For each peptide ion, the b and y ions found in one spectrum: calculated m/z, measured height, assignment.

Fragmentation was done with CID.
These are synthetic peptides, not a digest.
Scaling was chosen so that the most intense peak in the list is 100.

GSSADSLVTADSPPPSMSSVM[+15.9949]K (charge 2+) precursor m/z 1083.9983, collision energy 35
393.217 ... 1 <y3>
418.157 ... 2 <b5>
480.249 ... 6 <y4>
505.189 ... 2 <b6>
567.281 ... 16 <y5>
582.275 ... 5 <y11++>
618.273 ... 10 <b7>
675.307 ... 1 <y13++>
698.321 ... 9 <y6>
717.341 ... 22 <b8>
725.831 ... 2 <y14++>
775.365 ... 1 <y15++>
785.353 ... 3 <y7>
818.389 ... 17 <b9>
831.907 ... 1 <y16++>
875.424 ... 2 <y17++>
882.406 ... 17 <y8>
889.426 ... 18 <b10>
932.937 ... 5 <y18++>
968.456 ... 8 <y19++>
979.459 ... 37 <y9>
1004.453 ... 30 <b11>
1011.972 ... 3 <y20++>
1055.488 ... 24 <y21++>
1076.511 ... 43 <y10>
1091.485 ... 4 <b12>
1163.543 ... 75 <y11>
1188.538 ... 9 <b13>
1278.570 ... 71 <y12>
1285.591 ... 5 <b14>
1349.608 ... 50 <y13>
1382.643 ... 1 <b15>
1450.655 ... 100 <y14>
1469.675 ... 6 <b16>
1549.724 ... 26 <y15>
1600.716 ... 14 <b17>
1662.808 ... 3 <y16>
1687.748 ... 7 <b18>
1749.840 ... 5 <y17>
1774.780 ... 2 <b19>
1864.867 ... 1 <y18>
1873.848 ... 5 <b20>

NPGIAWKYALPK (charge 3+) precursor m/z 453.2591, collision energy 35
147.113 ... 1 <y1>
179.128 ... 1 <y3++>
212.103 ... 5 <b2>
214.647 ... 1 <y4++>
244.166 ... 9 <y2>
269.124 ... 1 <b3>
296.179 ... 8 <y5++>
357.250 ... 14 <y3>
360.226 ... 3 <y6++>
382.208 ... 2 <b4>
384.214 ... 2 <b7++>
428.287 ... 100 <y4>
453.246 ... 1 <b5>
453.266 ... 1 <y7++>
465.745 ... 1 <b8++>
488.784 ... 20 <y8++>
573.837 ... 41 <y10++>
591.350 ... 19 <y5>
606.332 ... 14 <b11++>
622.364 ... 51 <y11++>
639.325 ... 2 <b6>
719.445 ... 1 <y6>
767.420 ... 1 <b7>
905.524 ... 1 <y7>
930.483 ... 1 <b8>
976.561 ... 1 <y8>
1001.520 ... 1 <b9>
1114.604 ... 1 <b10>

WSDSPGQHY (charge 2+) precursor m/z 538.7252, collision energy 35
182.081 ... 5 <y1>
274.119 ... 24 <b2>
301.140 ... 12 <y5++>
319.140 ... 10 <y2>
344.656 ... 5 <y6++>
389.146 ... 9 <b3>
402.170 ... 1 <y7++>
445.686 ... 1 <y8++>
447.199 ... 7 <y3>
448.188 ... 21 <b8++>
476.178 ... 24 <b4>
504.220 ... 16 <y4>
573.230 ... 2 <b5>
601.273 ... 100 <y5>
630.252 ... 1 <b6>
688.305 ... 32 <y6>
758.310 ... 2 <b7>
803.332 ... 75 <y7>
890.364 ... 25 <y8>
895.369 ... 5 <b8>

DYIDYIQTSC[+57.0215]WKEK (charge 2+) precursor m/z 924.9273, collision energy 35
276.155 ... 4 <y2>
279.098 ... 15 <b2>
392.182 ... 20 <b3>
404.250 ... 11 <y3>
469.724 ... 2 <y7++>
507.209 ... 24 <b4>
590.295 ... 16 <y9++>
590.330 ... 16 <y4>
670.272 ... 61 <b5>
671.827 ... 42 <y10++>
729.340 ... 32 <y11++>
750.360 ... 40 <y5>
783.356 ... 44 <b6>
785.882 ... 62 <y12++>
787.353 ... 3 <b12++>
837.392 ... 73 <y6>
851.875 ... 1 <b13++>
867.414 ... 81 <y13++>
911.415 ... 10 <b7>
938.440 ... 69 <y7>
1012.462 ... 19 <b8>
1066.499 ... 100 <y8>
1099.494 ... 7 <b9>
1179.583 ... 75 <y9>
1259.525 ... 4 <b10>
1342.646 ... 44 <y10>
1445.604 ... 4 <b11>
1457.673 ... 52 <y11>
1570.757 ... 5 <y12>
1573.699 ... 1 <b12>
1702.742 ... 19 <b13>

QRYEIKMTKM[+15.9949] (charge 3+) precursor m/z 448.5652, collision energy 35
143.087 ... 1 <b2++>
166.053 ... 16 <y1>
198.102 ... 1 <y3++>
263.622 ... 3 <y4++>
285.167 ... 4 <b2>
289.140 ... 1 <b4++>
294.148 ... 8 <y2>
327.669 ... 14 <y5++>
345.682 ... 1 <b5++>
384.211 ... 100 <y6++>
395.196 ... 11 <y3>
409.730 ... 3 <b6++>
448.733 ... 1 <y7++>
475.250 ... 6 <b7++>
526.236 ... 54 <y4>
530.264 ... 4 <y8++>
577.273 ... 81 <b4>
589.821 ... 35 <b9++>
608.315 ... 1 <y9++>
654.331 ... 10 <y5>
690.357 ... 29 <b5>
767.415 ... 1 <y6>
818.452 ... 4 <b6>
896.458 ... 1 <y7>
949.492 ... 2 <b7>
1050.540 ... 1 <b8>
1059.521 ... 1 <y8>

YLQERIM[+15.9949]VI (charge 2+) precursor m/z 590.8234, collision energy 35
231.170 ... 9 <y2>
277.155 ... 8 <b2>
378.206 ... 9 <y3>
402.224 ... 1 <b6++>
405.213 ... 5 <b3>
452.750 ... 11 <y7++>
475.742 ... 24 <b7++>
491.290 ... 4 <y4>
509.292 ... 3 <y8++>
525.276 ... 100 <b8++>
534.256 ... 4 <b4>
647.391 ... 6 <y5>
690.357 ... 8 <b5>
776.433 ... 14 <y6>
803.441 ... 15 <b6>
904.492 ... 29 <y7>
950.476 ... 28 <b7>
1017.576 ... 1 <y8>
1049.545 ... 4 <b8>

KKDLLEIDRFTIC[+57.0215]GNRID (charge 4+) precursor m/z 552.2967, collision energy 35
162.441 ... 1 <b4+++>
200.136 ... 1 <b5+++>
202.119 ... 1 <y3++>
243.150 ... 2 <b6+++>
243.158 ... 2 <b4++>
247.129 ... 6 <y2>
257.197 ... 1 <b2>
259.140 ... 1 <y4++>
280.844 ... 1 <b7+++>
287.651 ... 6 <y5++>
299.700 ... 10 <b5++>
319.187 ... 2 <b8+++>
364.221 ... 10 <b6++>
367.666 ... 49 <y6++>
371.221 ... 1 <b9+++>
372.224 ... 2 <b3>
403.230 ... 4 <y3>
420.243 ... 3 <b10+++>
420.763 ... 8 <b7++>
424.208 ... 8 <y7++>
453.926 ... 13 <b11+++>
456.223 ... 2 <y11+++>
478.277 ... 5 <b8++>
485.308 ... 13 <b4>
491.621 ... 18 <b12+++>
493.917 ... 5 <y12+++>
517.273 ... 11 <y4>
536.931 ... 4 <y13+++>
544.964 ... 2 <b13+++>
556.327 ... 1 <b9++>
574.294 ... 67 <y5>
574.626 ... 67 <y14+++>
598.392 ... 11 <b5>
612.321 ... 3 <y15+++>
626.317 ... 7 <y10++>
629.861 ... 5 <b10++>
650.663 ... 4 <y16+++>
680.385 ... 72 <b11++>
683.830 ... 58 <y11++>
691.714 ... 9 <b17+++>
693.362 ... 8 <y17+++>
727.435 ... 16 <b6>
734.325 ... 83 <y6>
736.927 ... 100 <b12++>
740.372 ... 80 <y12++>
804.894 ... 52 <y13++>
816.943 ... 4 <b13++>
840.519 ... 1 <b7>
845.453 ... 2 <b14++>
847.409 ... 5 <y7>
861.436 ... 1 <y14++>
902.475 ... 1 <b15++>
917.978 ... 1 <y15++>
948.457 ... 1 <y8>
955.546 ... 1 <b8>
975.491 ... 1 <y16++>
980.525 ... 1 <b16++>
1037.067 ... 1 <b17++>
1039.539 ... 1 <y17++>
1095.525 ... 1 <y9>
1111.647 ... 1 <b9>

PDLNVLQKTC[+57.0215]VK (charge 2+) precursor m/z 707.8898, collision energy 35
213.087 ... 4 <b2>
246.181 ... 2 <y2>
326.171 ... 6 <b3>
382.210 ... 1 <y6++>
406.212 ... 8 <y3>
438.752 ... 1 <y7++>
440.214 ... 14 <b4>
488.286 ... 3 <y8++>
505.287 ... 2 <b9++>
507.260 ... 21 <y4>
539.282 ... 21 <b5>
545.308 ... 6 <y9++>
585.303 ... 2 <b10++>
601.850 ... 100 <y10++>
634.837 ... 4 <b11++>
635.354 ... 27 <y5>
652.366 ... 11 <b6>
659.363 ... 11 <y11++>
763.413 ... 27 <y6>
780.425 ... 9 <b7>
876.497 ... 54 <y7>
908.520 ... 8 <b8>
975.566 ... 15 <y8>
1009.568 ... 5 <b9>
1089.609 ... 12 <y9>
1169.598 ... 4 <b10>
1202.693 ... 3 <y10>
1268.667 ... 9 <b11>
1317.719 ... 1 <y11>

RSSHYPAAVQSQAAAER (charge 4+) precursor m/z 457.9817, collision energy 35
152.584 ... 1 <y2++>
175.119 ... 4 <y1>
211.103 ... 1 <b5+++>
223.622 ... 6 <y4++>
234.619 ... 2 <b4++>
244.140 ... 1 <b2>
259.140 ... 10 <y5++>
267.133 ... 1 <b7+++>
290.812 ... 1 <b8+++>
304.162 ... 8 <y2>
316.151 ... 17 <b5++>
323.169 ... 10 <y6++>
331.172 ... 1 <b3>
364.677 ... 2 <b6++>
366.521 ... 85 <b10+++>
366.685 ... 85 <y7++>
375.199 ... 40 <y3>
395.532 ... 70 <b11+++>
400.196 ... 6 <b7++>
430.715 ... 3 <y8++>
435.714 ... 21 <b8++>
438.218 ... 60 <b12+++>
446.236 ... 99 <y4>
461.897 ... 9 <b13+++>
468.231 ... 11 <b4>
480.249 ... 10 <y9++>
485.249 ... 78 <b9++>
485.576 ... 78 <b14+++>
500.251 ... 1 <y14+++>
509.255 ... 7 <b15+++>
517.273 ... 100 <y5>
529.262 ... 1 <y15+++>
549.278 ... 75 <b10++>
551.286 ... 1 <y11++>
552.269 ... 3 <b16+++>
558.273 ... 1 <y16+++>
592.794 ... 19 <b11++>
599.812 ... 9 <y12++>
631.295 ... 12 <b5>
645.331 ... 11 <y6>
656.823 ... 47 <b12++>
692.342 ... 20 <b13++>
727.860 ... 3 <b14++>
728.347 ... 3 <b6>
732.363 ... 13 <y7>
763.379 ... 1 <b15++>
827.900 ... 1 <b16++>
870.422 ... 1 <b8>
969.490 ... 1 <b9>

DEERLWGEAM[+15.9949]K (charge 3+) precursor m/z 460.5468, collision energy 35
147.113 ... 1 <y1>
183.096 ... 1 <y3++>
245.077 ... 24 <b2>
265.614 ... 2 <b4++>
276.128 ... 6 <y5++>
294.148 ... 1 <y2>
322.156 ... 4 <b5++>
365.185 ... 12 <y3>
369.168 ... 15 <y6++>
374.119 ... 3 <b3>
415.196 ... 48 <b6++>
425.710 ... 3 <y7++>
443.706 ... 7 <b7++>
494.228 ... 10 <y4>
503.761 ... 16 <y8++>
508.228 ... 4 <b8++>
530.221 ... 6 <b4>
543.746 ... 2 <b9++>
551.249 ... 74 <y5>
568.282 ... 100 <y9++>
617.264 ... 4 <b10++>
632.803 ... 4 <y10++>
643.305 ... 19 <b5>
737.329 ... 8 <y6>
829.384 ... 3 <b6>
850.413 ... 1 <y7>
886.405 ... 1 <b7>
1015.448 ... 1 <b8>

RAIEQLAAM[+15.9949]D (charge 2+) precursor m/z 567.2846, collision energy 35
228.146 ... 1 <b2>
281.080 ... 30 <y2>
341.230 ... 5 <b3>
352.117 ... 36 <y3>
356.211 ... 1 <b6++>
391.730 ... 2 <b7++>
423.154 ... 22 <y4>
427.248 ... 13 <b8++>
470.272 ... 8 <b4>
500.766 ... 100 <b9++>
536.238 ... 12 <y5>
598.331 ... 12 <b5>
664.297 ... 5 <y6>
711.415 ... 35 <b6>
782.452 ... 62 <b7>
793.340 ... 6 <y7>
853.489 ... 57 <b8>
906.424 ... 1 <y8>
977.461 ... 1 <y9>
1000.524 ... 1 <b9>

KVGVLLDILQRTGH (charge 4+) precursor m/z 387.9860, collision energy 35
143.100 ... 1 <b3++>
156.077 ... 1 <y1>
157.421 ... 1 <y4+++>
192.634 ... 1 <b4++>
200.107 ... 1 <y5+++>
213.098 ... 1 <y2>
228.171 ... 1 <b2>
235.627 ... 1 <y4++>
237.801 ... 1 <y6+++>
249.176 ... 2 <b5++>
275.496 ... 2 <y7+++>
285.192 ... 1 <b3>
299.656 ... 2 <y5++>
305.718 ... 11 <b6++>
313.838 ... 7 <y8+++>
314.146 ... 7 <y3>
351.533 ... 26 <y9+++>
356.198 ... 17 <y6++>
363.231 ... 3 <b7++>
384.261 ... 1 <b4>
412.741 ... 15 <y7++>
419.773 ... 2 <b8++>
422.251 ... 1 <y11+++>
441.258 ... 1 <y12+++>
446.282 ... 1 <b12+++>
465.289 ... 1 <b13+++>
470.247 ... 100 <y4>
470.254 ... 100 <y8++>
474.281 ... 1 <y13+++>
476.315 ... 1 <b9++>
497.345 ... 31 <b5>
526.796 ... 46 <y9++>
540.345 ... 1 <b10++>
583.338 ... 1 <y10++>
598.306 ... 1 <y5>
610.429 ... 2 <b6>
618.395 ... 1 <b11++>
661.383 ... 1 <y12++>
697.430 ... 1 <b13++>
711.390 ... 1 <y6>
725.456 ... 2 <b7>
824.474 ... 1 <y7>
838.540 ... 1 <b8>
951.624 ... 1 <b9>

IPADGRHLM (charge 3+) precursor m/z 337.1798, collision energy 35
150.058 ... 1 <y1>
211.144 ... 1 <b2>
263.142 ... 1 <y2>
282.181 ... 1 <b3>
305.669 ... 2 <b6++>
307.166 ... 39 <y5++>
364.679 ... 1 <y6++>
374.198 ... 2 <b7++>
397.208 ... 15 <b4>
400.198 ... 9 <y7++>
400.201 ... 9 <y3>
430.741 ... 6 <b8++>
448.724 ... 100 <y8++>
454.230 ... 1 <b5>
556.302 ... 1 <y4>
613.324 ... 1 <y5>
728.351 ... 1 <y6>

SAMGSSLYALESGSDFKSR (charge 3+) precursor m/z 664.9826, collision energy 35
262.151 ... 1 <y2>
269.161 ... 1 <y4++>
290.117 ... 2 <b3>
326.674 ... 1 <y5++>
347.138 ... 1 <b4>
370.190 ... 1 <y6++>
390.246 ... 1 <y3>
434.170 ... 1 <b5>
442.217 ... 1 <y8++>
506.738 ... 1 <y9++>
521.202 ... 1 <b6>
537.314 ... 1 <y4>
563.280 ... 1 <y10++>
598.799 ... 3 <y11++>
634.286 ... 1 <b7>
652.341 ... 1 <y5>
680.331 ... 9 <y12++>
736.873 ... 3 <y13++>
739.373 ... 1 <y6>
780.389 ... 12 <y14++>
796.395 ... 1 <y7>
797.350 ... 1 <b8>
823.905 ... 16 <y15++>
852.415 ... 87 <y16++>
866.398 ... 1 <b17++>
868.387 ... 1 <b9>
883.427 ... 1 <y8>
909.914 ... 4 <b18++>
917.936 ... 100 <y17++>
953.454 ... 1 <y18++>
981.471 ... 1 <b10>
1012.469 ... 1 <y9>
1110.514 ... 1 <b11>
1125.553 ... 1 <y10>
1197.546 ... 1 <b12>
1254.567 ... 1 <b13>
1341.599 ... 1 <b14>
1359.654 ... 1 <y12>